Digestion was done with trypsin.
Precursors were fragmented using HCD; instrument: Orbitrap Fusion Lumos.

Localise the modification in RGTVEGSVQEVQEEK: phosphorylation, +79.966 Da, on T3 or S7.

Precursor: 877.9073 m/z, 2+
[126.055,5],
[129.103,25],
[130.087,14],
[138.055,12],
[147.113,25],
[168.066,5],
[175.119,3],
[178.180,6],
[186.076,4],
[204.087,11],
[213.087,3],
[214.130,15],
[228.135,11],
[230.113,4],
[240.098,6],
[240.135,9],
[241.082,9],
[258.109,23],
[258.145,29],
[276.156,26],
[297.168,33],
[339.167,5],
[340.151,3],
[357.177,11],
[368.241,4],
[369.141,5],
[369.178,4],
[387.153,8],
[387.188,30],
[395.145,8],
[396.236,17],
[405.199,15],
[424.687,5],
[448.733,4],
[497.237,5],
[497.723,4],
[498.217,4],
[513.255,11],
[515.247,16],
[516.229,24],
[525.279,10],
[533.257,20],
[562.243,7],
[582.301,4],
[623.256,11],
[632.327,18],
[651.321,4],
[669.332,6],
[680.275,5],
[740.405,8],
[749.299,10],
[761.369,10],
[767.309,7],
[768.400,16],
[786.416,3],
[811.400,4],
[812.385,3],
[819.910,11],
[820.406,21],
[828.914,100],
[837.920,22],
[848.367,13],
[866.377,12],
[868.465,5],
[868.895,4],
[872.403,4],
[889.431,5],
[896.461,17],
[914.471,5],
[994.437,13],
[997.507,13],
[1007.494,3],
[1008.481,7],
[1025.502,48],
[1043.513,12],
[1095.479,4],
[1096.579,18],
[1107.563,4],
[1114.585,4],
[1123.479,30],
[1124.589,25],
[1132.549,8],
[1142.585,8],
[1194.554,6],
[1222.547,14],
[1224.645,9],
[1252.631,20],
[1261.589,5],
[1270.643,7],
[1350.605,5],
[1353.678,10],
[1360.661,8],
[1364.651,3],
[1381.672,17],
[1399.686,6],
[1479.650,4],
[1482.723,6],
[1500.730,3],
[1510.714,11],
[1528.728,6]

Evidence: b3 at 395.145, b5 at 623.256 and y12 at 1360.661. Fits T3. Does not fit S7. The modification resides on T3; written in full, RGT[Phospho]VEGSVQEVQEEK.

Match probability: 99%
Marked peaks:
129.103  y1-18
130.087  y1-17
147.113  y1
214.130  b2
228.135  internal VQ
230.113  internal QE-28
240.098  internal QE-18
258.109  internal QE
258.145  y2-18
276.156  y2
297.168  b3-98
339.167  internal VQE-18
357.177  internal VQE
369.141  internal QEE-18
387.153  internal QEE
387.188  y3-18
395.145  b3
396.236  b4-98
405.199  y3
424.687  b8-18^2
448.733  b9-98^2
497.723  b9^2
513.255  b10-98^2
515.247  y4-18
516.229  y4-17
525.279  b5-98
533.257  y4
562.243  b10^2
582.301  b6-98
623.256  b5
632.327  y5
669.332  b7-98
680.275  b6
749.299  b7-18
761.369  y6
767.309  b7
768.400  b8-98
828.914  prec-98^2
848.367  b8-18
866.377  b8
868.895  prec-18^2
872.403  y7-17
889.431  y7
896.461  b9-98
994.437  b9
1025.502  b10-98
1095.479  a10
1123.479  b10
1132.549  y10
1194.554  a11
1222.547  b11
1252.631  b12-98
1261.589  y11
1350.605  b12
1360.661  y12
1381.672  b13-98
1479.650  b13
1500.730  y14-98
1510.714  b14-98